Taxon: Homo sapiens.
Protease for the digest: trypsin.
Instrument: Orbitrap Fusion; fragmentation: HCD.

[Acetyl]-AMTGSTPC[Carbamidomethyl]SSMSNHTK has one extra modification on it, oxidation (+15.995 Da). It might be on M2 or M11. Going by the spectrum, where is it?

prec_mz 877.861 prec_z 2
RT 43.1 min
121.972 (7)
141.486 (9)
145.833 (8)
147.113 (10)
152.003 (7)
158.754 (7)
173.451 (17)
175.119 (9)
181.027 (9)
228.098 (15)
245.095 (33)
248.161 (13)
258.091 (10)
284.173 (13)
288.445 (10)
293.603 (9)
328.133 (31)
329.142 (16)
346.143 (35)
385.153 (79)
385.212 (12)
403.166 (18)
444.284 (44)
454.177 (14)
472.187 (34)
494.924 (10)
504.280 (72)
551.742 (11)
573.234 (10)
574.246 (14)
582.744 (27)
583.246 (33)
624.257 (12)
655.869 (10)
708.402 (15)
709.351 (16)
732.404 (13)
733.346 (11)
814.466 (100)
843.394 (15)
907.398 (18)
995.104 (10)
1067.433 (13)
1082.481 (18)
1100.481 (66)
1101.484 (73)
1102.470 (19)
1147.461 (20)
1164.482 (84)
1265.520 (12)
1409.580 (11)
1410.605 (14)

M11 carries the modification: [Acetyl]-AMTGSTPC[Carbamidomethyl]SSM[Oxidation]SNHTK. Fits M11, not M2: b2 at 245.095, b3 at 346.143 and y10 at 1164.482.

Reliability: 99%
Labelled peaks: 147.11 = y1, 245.10 = b2, 248.16 = y2, 328.13 = b3-H2O, 346.14 = b3, 385.15 = b4-H2O, 403.17 = b4, 472.19 = b5-H2O, 573.23 = b6-H2O, 582.74 = y10++, 583.25 = y10++ isotope, 624.26 = y11-H2O++, 843.39 = y8-CH4SO, 907.40 = y8, 1067.43 = y9, 1100.48 = y10-CH4SO, 1101.48 = y10-CH4SO isotope, 1147.46 = y10-NH3, 1164.48 = y10, 1265.52 = y11, 1409.58 = y13